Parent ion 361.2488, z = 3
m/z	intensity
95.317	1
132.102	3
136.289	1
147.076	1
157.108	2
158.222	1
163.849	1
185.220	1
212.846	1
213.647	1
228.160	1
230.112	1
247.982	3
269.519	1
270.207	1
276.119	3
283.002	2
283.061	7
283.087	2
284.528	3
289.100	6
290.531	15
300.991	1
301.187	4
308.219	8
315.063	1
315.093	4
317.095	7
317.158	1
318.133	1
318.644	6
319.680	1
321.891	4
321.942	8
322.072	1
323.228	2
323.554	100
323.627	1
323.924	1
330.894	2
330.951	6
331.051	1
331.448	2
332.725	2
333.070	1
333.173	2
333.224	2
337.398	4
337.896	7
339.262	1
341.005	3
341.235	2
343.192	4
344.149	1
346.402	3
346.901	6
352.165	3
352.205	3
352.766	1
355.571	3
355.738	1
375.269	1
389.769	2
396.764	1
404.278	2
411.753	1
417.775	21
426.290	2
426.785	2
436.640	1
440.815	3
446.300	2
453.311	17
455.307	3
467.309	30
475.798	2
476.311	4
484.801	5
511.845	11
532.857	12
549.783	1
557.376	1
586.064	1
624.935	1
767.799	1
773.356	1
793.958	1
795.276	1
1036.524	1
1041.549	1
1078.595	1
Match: RRLVRIGVL
Confidence in the match: 80%
Alternatives: none in contention
Neutral mass: 1080.725 Da
Assignments: y1 (132.102), y5 (557.376), b2++ (157.108), b3 (426.290), b3++ (213.647), b5++ (341.235), b5-NH3++ (332.725), b7-NH3++ (417.775), b8-NH3++ (467.309), prec-NH3+++ (355.571)

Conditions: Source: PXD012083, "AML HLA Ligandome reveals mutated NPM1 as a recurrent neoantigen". The sample comes from Homo sapiens. Sample conditions: material: peripheral blood mononuclear cells; clinical group: acute myeloid leukemia; extract: HLA-bound peptides (immunoprecipitation). Take into account that no protease digestion was applied to these peptides. MS/MS fragmentation: CID.